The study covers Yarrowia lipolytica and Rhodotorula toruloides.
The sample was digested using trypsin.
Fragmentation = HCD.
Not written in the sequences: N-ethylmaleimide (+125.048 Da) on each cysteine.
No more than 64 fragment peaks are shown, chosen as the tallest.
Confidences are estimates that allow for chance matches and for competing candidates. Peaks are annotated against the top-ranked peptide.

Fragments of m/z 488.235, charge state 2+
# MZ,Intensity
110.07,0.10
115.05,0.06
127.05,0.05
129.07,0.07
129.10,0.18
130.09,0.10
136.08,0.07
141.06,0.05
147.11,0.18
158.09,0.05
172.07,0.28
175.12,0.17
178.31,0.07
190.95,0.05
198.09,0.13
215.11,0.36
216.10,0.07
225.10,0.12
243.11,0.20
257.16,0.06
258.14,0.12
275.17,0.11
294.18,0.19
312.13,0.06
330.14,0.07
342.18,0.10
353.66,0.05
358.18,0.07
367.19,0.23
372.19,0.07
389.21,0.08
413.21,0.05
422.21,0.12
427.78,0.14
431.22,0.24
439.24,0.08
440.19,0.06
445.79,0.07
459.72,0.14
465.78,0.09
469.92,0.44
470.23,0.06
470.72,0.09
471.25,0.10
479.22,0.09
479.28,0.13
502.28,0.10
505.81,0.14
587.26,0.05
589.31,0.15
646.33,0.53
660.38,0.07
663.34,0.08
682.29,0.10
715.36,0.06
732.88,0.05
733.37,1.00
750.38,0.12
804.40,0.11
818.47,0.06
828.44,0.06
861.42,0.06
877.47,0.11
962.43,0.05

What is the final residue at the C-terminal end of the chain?
Lysine, written K.

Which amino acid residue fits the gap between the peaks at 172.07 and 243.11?
The gap is 71.04, which matches alanine (A), residue mass 71.04.

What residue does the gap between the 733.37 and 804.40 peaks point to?
Subtraction gives 71.03, which matches the residue mass of alanine (A) (71.04).

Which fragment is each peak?
147.11 [y1], 294.18 [y2], 502.28 [y4], 589.31 [y5], 646.33 [y6], 733.37 [y7], 367.19 [y7++], 804.40 [y8], 861.42 [y9], 431.22 [y9++], 459.72 [y10++], 115.05 [b2], 172.07 [b3], 243.11 [b4], 330.14 [b5], 682.29 [b9], 129.10 [y1-H2O], 130.09 [y1-NH3], 715.36 [y7-H2O], 358.18 [y7-H2O++], 422.21 [y9-H2O++], 225.10 [b4-H2O], 312.13 [b5-H2O], 215.11 [a4], 479.22 [precursor-H2O++], 129.07 [int. GA], 198.09 [int. GAS-H2O], 216.10 [int. GAS], 110.07 [immonium H]

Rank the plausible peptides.
GGGASGSAHFK
Confidence in the match: almost certain

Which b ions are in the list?
b2, b3, b4, b5 and b9.

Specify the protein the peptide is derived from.
D-fructose-6-phosphate amidotransferase (FGENESH: predicted gene_2.173, A0A0K3C8F4, Rhodotorula toruloides), residues 1254 to 1264; number of other genes with the same peptide: 3.